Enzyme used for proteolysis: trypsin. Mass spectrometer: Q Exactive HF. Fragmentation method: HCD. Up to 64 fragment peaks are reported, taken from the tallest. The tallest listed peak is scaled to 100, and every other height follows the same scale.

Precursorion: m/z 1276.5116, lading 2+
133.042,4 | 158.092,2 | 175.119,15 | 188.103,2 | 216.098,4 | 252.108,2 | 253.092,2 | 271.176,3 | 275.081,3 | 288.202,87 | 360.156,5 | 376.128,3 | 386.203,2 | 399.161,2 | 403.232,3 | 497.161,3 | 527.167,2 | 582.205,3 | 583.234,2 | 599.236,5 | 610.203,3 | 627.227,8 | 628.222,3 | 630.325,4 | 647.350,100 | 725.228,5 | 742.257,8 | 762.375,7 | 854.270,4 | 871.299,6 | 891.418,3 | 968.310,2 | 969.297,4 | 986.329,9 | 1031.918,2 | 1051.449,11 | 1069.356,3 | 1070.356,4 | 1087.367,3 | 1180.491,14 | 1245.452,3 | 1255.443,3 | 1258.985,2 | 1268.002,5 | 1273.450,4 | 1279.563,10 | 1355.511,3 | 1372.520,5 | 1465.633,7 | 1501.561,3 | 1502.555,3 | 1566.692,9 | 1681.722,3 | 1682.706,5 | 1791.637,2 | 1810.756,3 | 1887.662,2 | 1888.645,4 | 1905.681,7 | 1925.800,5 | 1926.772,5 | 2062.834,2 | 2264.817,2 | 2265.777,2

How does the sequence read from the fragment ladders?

Precursor m/z 1276.5116 at 2+ works out to 2551.009 Da neutral mass.

y series (read from the C-terminus; start 19.018, water plus a proton):
y1 175.119: +156.101 = R
y2 288.202: +113.083 = L/I
y3 403.232: +115.030 = D
y5 647.350: +244.118 = tentatively F + P, or L/I + M, order unknown
y6 762.375: +115.025 = D
y7 891.418: +129.043 = E
y8 1051.449: +160.031 = C(+57.02)
y9 1180.491: +129.042 = E
y10 1279.563: +99.072 = V
y11 1465.633: +186.070 = W
y12 1566.692: +101.059 = T
y13 1681.722: +115.030 = D
y14 1810.756: +129.034 = E
y15 1925.800: +115.044 = D
Remainder from the last y ion to MH+: 626.22 = a gap, not read here

Start at 1.007 (a proton) and follow the b series from the N-terminus:
b2 216.098: +215.091 = tentatively N + T, or Q + S, order unknown
b3 376.128: +160.030 = C(+57.02)
b5 627.227: +251.099 = tentatively H + N, order unknown
b6 742.257: +115.030 = D
b7 871.299: +129.042 = E
b8 986.329: +115.030 = D
b9 1087.367: +101.038 = T
b10 1273.450: +186.083 = W
b11 1372.520: +99.070 = V
b12 1501.561: +129.041 = E
b ion 2264.817: +763.256 = a gap, not read here
From the last b ion to the whole peptide (MH+ - H2O): 269.19 = tentatively L/I + R, order unknown

Sequence with mass gaps: <215.091>C(+57.02)<251.099>DEDTWVEC(+57.02)ED<244.118>DLR. Leu and Ile weigh the same, so both are written L.

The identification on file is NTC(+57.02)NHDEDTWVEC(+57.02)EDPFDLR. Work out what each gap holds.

NT accounts for the 215.091 gap (calc. 215.091).
NH accounts for the 251.099 gap (calc. 251.102).
PF accounts for the 244.118 gap (calc. 244.121).
Calculated mass 2551.002 Da; observed 2551.009 Da.

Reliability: 0.99
Explained peaks:
133.04: imm. C(cam)
158.09: y1-NH3
175.12: y1
188.10: a2
216.10: b2
252.11: internal-NH
253.09: internal-HD
271.18: y2-NH3
275.08: internal-C(+57.02)N
288.20: y2
360.16: internal-DPF
376.13: b3
386.20: y3-NH3
403.23: y3
497.16: internal-HDED
527.17: internal-C(+57.02)NHD
599.24: a5
610.20: b5-NH3
627.23: b5
628.22: b10-H2O^2
630.33: y5-NH3
647.35: y5
725.23: b6-NH3
742.26: b6
762.38: y6
854.27: b7-NH3
871.30: b7
891.42: y7
968.31: b8-H2O
969.30: b8-NH3
986.33: b8
1031.92: y16^2
1051.45: y8
1069.36: b9-H2O
1070.36: b9-NH3
1087.37: b9
1180.49: y9
1245.45: a10
1255.44: b10-H2O
1268.00: precursor-NH3^2
1273.45: b10
1279.56: y10
1355.51: b11-NH3
1372.52: b11
1465.63: y11
1501.56: b12
1502.56: b12 13C
1566.69: y12
1681.72: y13
1810.76: y14
1887.66: b15-H2O
1888.65: b15-NH3
1905.68: b15
1925.80: y15
2062.83: y16
2264.82: b18